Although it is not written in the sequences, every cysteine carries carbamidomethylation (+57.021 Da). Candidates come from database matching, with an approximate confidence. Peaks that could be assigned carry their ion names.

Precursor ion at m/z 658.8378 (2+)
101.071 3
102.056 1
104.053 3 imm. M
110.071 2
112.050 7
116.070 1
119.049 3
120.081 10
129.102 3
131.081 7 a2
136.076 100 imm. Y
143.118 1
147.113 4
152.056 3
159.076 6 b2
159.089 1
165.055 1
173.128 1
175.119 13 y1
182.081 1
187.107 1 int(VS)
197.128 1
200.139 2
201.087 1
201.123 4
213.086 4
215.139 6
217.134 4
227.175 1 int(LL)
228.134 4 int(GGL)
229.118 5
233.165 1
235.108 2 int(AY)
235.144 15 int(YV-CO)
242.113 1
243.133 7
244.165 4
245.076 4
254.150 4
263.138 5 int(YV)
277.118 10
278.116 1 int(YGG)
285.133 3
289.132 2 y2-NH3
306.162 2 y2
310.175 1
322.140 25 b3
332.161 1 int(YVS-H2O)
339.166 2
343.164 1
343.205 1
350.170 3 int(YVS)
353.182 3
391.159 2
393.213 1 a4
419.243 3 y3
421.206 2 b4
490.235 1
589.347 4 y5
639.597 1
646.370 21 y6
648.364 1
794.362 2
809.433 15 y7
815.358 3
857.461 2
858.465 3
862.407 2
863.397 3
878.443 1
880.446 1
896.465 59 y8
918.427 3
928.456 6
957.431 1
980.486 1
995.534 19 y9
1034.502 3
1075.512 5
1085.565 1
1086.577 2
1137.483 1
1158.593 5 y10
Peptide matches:
1. SAYVSYGGLLMR 0.99
PTMs: none
Chemical formula: C59H93N15O17S
Calculated mass: 1315.6595 Da
Intensity explained: 67%
Bonds covered: 9 of 11
Source protein: DNA-directed RNA polymerases I, II, and III subunit RPABC3 (POLR2H, P52434)
Protein positions: 113-124
Protein's organism: Homo sapiens
Observed mass: 1315.661 Da

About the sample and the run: Taxonomy: Homo sapiens. Recorded for this sample: run type: fraction series; strain: HCCLM3; material: cells; health: hepatocellular carcinoma; method: Q Exactive, data-dependent LC-MS/MS. The data were collected using HCD fragmentation.